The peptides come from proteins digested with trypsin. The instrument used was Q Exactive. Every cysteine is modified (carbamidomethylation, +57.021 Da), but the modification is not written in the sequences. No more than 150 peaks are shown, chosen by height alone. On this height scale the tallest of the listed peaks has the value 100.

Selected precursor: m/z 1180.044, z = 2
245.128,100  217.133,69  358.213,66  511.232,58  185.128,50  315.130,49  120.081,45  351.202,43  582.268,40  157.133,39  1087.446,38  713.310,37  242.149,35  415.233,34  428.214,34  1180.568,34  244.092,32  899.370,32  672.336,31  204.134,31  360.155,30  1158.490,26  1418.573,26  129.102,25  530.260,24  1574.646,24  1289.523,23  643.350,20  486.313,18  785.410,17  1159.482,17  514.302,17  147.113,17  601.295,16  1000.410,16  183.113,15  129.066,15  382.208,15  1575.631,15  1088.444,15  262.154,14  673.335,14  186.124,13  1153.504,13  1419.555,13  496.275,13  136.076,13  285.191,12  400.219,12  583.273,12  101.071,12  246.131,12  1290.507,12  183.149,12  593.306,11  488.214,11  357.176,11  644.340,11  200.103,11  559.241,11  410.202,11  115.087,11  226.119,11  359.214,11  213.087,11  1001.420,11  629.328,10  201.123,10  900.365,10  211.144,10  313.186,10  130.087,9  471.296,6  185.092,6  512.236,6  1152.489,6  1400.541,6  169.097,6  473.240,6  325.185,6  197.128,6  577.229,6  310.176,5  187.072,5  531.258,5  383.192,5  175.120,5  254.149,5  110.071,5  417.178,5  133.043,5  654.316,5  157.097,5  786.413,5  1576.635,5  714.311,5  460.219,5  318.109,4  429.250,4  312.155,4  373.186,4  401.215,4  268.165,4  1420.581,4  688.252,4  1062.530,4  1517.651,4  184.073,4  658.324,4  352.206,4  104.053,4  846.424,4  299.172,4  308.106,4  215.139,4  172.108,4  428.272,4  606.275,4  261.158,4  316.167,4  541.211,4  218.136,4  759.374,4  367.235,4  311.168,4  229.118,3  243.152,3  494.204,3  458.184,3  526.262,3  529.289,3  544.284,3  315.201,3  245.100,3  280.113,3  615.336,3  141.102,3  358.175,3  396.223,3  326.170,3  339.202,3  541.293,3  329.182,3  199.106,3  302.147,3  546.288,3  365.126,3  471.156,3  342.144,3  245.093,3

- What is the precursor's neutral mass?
  In daltons, 2358.073, from (m/z − 1.00728) × 2.

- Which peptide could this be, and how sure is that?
  LAGADPFLGVEMASTGEMACFGK
Posterior probability: 99%
Competing matches: -

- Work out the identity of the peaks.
  internal-PF = 245.128, internal-PF-CO = 217.133, internal-PFL = 358.213, y4 = 511.232, b2 = 185.128, internal-AGAD = 315.130, imm F = 120.081, y3 = 351.202, y5 = 582.268, a2 = 157.133, y10 = 1087.446, y6 = 713.310, b3 = 242.149, internal-PFLG = 415.233, b5 = 428.214, internal-GAD = 244.092, y8 = 899.370, b7 = 672.336, y2 = 204.134, internal-DPF = 360.155, y11 = 1158.490, y13 = 1418.573, y1-H2O = 129.102, y15 = 1574.646, y12 = 1289.523, b8 = 785.410, internal-PFLGV = 514.302, y1 = 147.113, y9 = 1000.410, internal-AG = 129.066, y10 isotope = 1088.444, b7 isotope = 673.335, y2-H2O = 186.124, a4 = 285.191, a5 = 400.219, y5 isotope = 583.273, internal-AG-CO = 101.071, internal-PF isotope = 246.131, a7 = 644.340, internal-AGA = 200.103, b5-H2O = 410.202, internal-PFL isotope = 359.214, internal-DP = 213.087, y9 isotope = 1001.420, internal-VE-CO = 201.123, b4 = 313.186, y1-NH3 = 130.087, internal-DP-CO = 185.092, y4 isotope = 512.236, internal-DPFL = 473.240, internal-AD = 187.072, internal-GVEM = 417.178, imm C(cam) = 133.043, b7-H2O = 654.316, internal-GV = 157.097, b8 isotope = 786.413, y6 isotope = 714.311, internal-GEM = 318.109, y14 = 1517.651, y3 isotope = 352.206, imm M = 104.053, internal-CF = 308.106, internal-FL = 261.158, internal-PF-CO isotope = 218.136, internal-VE = 229.118, b3 isotope = 243.152, y4-NH3 = 494.204, internal-CF-CO = 280.113, internal-CFG = 365.126, internal-GAD isotope = 245.093

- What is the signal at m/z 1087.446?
  m/z 1087.446 is due to y10, that is, the last 10 residues (STGEMACFGK), charge 1+.

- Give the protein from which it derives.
  Carbamoyl phosphate synthase arginine-specific large chain, mitochondrial (arg-3, Q7SH52), residues 981 to 1003.

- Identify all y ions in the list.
  y1, y2, y3, y4, y5, y6, y8, y9, y10, y11, y12, y13, y14 and y15.